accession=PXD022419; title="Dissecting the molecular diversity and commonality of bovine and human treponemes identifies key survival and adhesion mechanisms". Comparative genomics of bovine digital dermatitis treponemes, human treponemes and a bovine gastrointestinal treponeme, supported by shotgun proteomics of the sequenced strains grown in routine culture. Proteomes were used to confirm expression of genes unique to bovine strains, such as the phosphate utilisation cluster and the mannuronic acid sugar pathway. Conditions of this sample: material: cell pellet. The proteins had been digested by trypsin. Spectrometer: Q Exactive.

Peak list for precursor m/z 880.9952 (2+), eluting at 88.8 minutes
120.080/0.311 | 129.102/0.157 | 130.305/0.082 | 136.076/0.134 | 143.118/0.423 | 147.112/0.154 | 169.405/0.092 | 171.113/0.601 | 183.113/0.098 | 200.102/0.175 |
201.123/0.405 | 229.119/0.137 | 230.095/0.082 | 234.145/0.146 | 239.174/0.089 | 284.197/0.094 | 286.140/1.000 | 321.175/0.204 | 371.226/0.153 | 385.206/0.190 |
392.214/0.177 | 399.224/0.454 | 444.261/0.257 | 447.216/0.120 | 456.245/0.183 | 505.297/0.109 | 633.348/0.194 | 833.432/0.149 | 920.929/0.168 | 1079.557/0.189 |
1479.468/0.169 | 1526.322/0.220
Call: GIDIVALFVEAQLASSK, probability 99%
Molecular formula: C80H133N19O25
Calculated monoisotopic mass: 1759.9720 Da
Precursor mass error: +2.2 ppm
Share of listed intensity explained: 74%
Cleavages seen: 11 of 16
Measured neutral mass: 1759.976 Da
What each peak is: imm(F) = 120.08 | y1-H2O = 129.10 | a2 = 143.12 | y1 = 147.11 | b2 = 171.11 | int AQ = 200.10 | int ID-CO = 201.12 | int ID = 229.12 | y2 = 234.15 | int IVA = 284.20 | b3 = 286.14 | y3 = 321.18 | a4 = 371.23 | y4 = 392.21 | b4 = 399.22 | y5 = 505.30 | y6 = 633.35 | y8 = 833.43 | y10 = 1079.56